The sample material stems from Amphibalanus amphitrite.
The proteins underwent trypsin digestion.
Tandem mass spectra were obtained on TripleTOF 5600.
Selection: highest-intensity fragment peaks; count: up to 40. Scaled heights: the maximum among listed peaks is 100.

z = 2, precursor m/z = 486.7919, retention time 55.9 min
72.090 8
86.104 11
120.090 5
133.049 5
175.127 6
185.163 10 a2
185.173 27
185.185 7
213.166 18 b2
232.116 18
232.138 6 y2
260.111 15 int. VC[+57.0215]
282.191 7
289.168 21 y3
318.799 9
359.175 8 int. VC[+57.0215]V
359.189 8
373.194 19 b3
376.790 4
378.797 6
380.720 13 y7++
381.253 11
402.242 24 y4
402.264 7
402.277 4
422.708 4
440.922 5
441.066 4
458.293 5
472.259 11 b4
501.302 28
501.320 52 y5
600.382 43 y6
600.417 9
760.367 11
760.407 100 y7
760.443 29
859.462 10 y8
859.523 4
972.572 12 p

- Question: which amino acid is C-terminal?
  Arginine, written R.

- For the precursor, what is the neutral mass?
  971.569 Da, obtained as 2 × (m/z − 1.00728).

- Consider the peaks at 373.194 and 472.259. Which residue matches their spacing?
  Observed 99.065, residue mass 99.068, matched to valine (V).

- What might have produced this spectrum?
  LVC[+57.0215]VVIGGR (confident)

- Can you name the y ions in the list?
  y2, y3, y4, y5, y6, y7 and y8.